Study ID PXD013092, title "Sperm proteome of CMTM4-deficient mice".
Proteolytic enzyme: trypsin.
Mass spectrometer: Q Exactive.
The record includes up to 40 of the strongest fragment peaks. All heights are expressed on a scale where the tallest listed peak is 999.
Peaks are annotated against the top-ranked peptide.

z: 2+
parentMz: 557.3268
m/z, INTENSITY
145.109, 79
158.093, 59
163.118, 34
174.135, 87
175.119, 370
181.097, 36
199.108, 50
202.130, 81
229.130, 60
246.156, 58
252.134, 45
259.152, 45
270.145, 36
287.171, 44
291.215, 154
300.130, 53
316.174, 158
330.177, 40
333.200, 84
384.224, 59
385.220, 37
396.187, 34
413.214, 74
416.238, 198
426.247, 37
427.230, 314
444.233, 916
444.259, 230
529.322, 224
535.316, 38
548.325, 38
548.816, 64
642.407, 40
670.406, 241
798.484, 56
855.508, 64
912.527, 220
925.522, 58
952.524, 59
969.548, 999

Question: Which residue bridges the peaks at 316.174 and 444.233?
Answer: Peak-to-peak difference 128.059; matches glutamine (Q), residue mass 128.059.

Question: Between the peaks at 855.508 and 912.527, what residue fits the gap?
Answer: Spacing 57.019 -> glycine (G), residue mass 57.021.

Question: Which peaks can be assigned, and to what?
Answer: 145.109 [cleaved tag]; 158.093 [y1-NH3+]; 174.135 [a1+]; 175.119 [y1+]; 181.097 [int PT-H2O]; 199.108 [int PT]; 202.130 [b1+]; 229.130 [y2-NH3+]; 246.156 [y2+]; 252.134 [int PTA-H2O]; 259.152 [b2+]; 270.145 [int PTA]; 316.174 [b3+]; 330.177 [y3-NH3+]; 416.238 [a4+]; 426.247 [y4-H2O+]; 427.230 [y4-NH3+]; 444.233 [b4+]; 444.259 [y4+]; 548.325 [precursor-H2O++]; 548.816 [precursor-NH3++]; 642.407 [a6+]; 670.406 [b6+]; 798.484 [y7+]; 855.508 [y8+]; 912.527 [y9+]

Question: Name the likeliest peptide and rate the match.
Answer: [+144.1021]-GGGQIIPTAR (confident)

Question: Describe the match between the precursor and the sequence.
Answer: Calculated m/z 557.3285 implies an error of -3.0 ppm.

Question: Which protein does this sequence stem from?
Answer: Elongation factor 2 (Eef2, P58252), residues 717 to 726; it is shared, with other genes numbering 1.

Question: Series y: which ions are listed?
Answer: y1, y2, y4, y7, y8 and y9.

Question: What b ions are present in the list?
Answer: b1, b2, b3, b4 and b6.